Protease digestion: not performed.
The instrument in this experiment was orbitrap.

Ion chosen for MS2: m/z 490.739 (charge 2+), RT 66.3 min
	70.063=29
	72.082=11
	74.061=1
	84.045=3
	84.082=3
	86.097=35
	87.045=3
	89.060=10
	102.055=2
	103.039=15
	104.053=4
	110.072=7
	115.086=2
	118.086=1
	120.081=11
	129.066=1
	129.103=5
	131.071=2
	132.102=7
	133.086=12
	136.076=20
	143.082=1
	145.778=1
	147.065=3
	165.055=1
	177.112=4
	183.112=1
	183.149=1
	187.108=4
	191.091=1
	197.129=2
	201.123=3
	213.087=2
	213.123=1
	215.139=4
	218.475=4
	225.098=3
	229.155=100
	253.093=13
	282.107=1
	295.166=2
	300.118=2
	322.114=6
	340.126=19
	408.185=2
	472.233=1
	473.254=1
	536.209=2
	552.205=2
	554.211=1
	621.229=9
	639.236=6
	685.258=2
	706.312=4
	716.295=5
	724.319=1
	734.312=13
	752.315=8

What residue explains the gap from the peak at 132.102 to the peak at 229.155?
The distance between the peaks is 97.053, which fits the residue mass of proline (P), 97.053.

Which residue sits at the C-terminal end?
Residue: leucine or isoleucine (L/I).

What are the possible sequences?
1) DHSPDSLPL, 0.99

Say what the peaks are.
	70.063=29 [P immonium]
	72.082=11 [?]
	74.061=1 [?]
	84.045=3 [?]
	84.082=3 [?]
	86.097=35 [L/I immonium]
	87.045=3 [?]
	89.060=10 [?]
	102.055=2 [?]
	103.039=15 [?]
	104.053=4 [?]
	110.072=7 [H immonium]
	115.086=2 [?]
	118.086=1 [?]
	120.081=11 [?]
	129.066=1 [?]
	129.103=5 [?]
	131.071=2 [?]
	132.102=7 [y1]
	133.086=12 [?]
	136.076=20 [?]
	143.082=1 [?]
	145.778=1 [?]
	147.065=3 [?]
	165.055=1 [?]
	177.112=4 [?]
	183.112=1 [int SL-H2O]
	183.149=1 [?]
	187.108=4 [?]
	191.091=1 [?]
	197.129=2 [?]
	201.123=3 [int SL]
	213.087=2 [int PD]
	213.123=1 [?]
	215.139=4 [?]
	218.475=4 [?]
	225.098=3 [a2]
	229.155=100 [y2]
	253.093=13 [b2]
	282.107=1 [int SPD-H2O]
	295.166=2 [?]
	300.118=2 [int SPD]
	322.114=6 [b3-H2O]
	340.126=19 [b3]
	408.185=2 [?]
	472.233=1 [?]
	473.254=1 [?]
	536.209=2 [?]
	552.205=2 [b5]
	554.211=1 [?]
	621.229=9 [b6-H2O]
	639.236=6 [b6]
	685.258=2 [?]
	706.312=4 [?]
	716.295=5 [?]
	724.319=1 [?]
	734.312=13 [b7-H2O]
	752.315=8 [b7]

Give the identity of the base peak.
Identity of m/z 229.155: y2 - the last 2 residues (PL), charge 1+.